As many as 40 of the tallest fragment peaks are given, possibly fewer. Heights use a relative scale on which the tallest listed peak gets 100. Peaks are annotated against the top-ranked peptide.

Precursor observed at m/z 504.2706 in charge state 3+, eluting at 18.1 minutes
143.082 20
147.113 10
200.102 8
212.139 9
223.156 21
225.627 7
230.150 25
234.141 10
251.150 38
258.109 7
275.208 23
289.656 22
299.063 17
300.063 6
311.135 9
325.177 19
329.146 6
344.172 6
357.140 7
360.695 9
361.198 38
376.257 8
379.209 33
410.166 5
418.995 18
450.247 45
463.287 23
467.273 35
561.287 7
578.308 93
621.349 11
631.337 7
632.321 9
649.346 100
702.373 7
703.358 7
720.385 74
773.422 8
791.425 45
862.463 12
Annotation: 147.11 [y1 +K] | 275.21 [y2 +K] | 376.26 [y3 +T] | 463.29 [y4 +S] | 251.15 [b2 +HL] | 379.21 [b3 +Q] | 450.25 [b4 +A] | 225.63 [b4(2+)] | 578.31 [b5 +Q] | 289.66 [b5(2+)] | 649.35 [b6 +A] | 325.18 [b6(2+)] | 720.39 [b7 +A] | 360.70 [b7(2+)] | 791.43 [b8 +A] | 862.46 [b9 +A] | 773.42 [y8-H2O] | 361.20 [b3-H2O] | 561.29 [b5-NH3] | 631.34 [b6-H2O] | 632.32 [b6-NH3] | 702.37 [b7-H2O] | 703.36 [b7-NH3] | 223.16 [a2] | 621.35 [a6] | 143.08 [AA internal] | 200.10 [QA internal] | 212.14 [TK-H2O internal] | 230.15 [TK internal] | 258.11 [AAD internal] | 329.15 [AAAD internal]
Candidate: HLQAQAAAAADSTKK, 0.99
Modified residues: none; Elemental formula: C63H107N21O22; Precursor mass error: +0.0 ppm; Share of listed intensity explained: 87%; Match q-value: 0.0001; Source protein: Copper transport protein (MMYC01_201268, A0A175WFE1); Organism: Madurella mycetomatis; Observed mass: 1509.790 Da

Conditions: The material is from Madurella mycetomatis. Experimental condition: strain: MM55; material: mycelia; treatment: iron limitation; time: 7 days; medium: iron-deplete yeast nitrogen base with glucose and glutamine, pH 6.5; extract: SDS lysate, FASP tryptic digest. The peptides come from proteins digested with trypsin. Instrument = Q Exactive; fragmentation = HCD.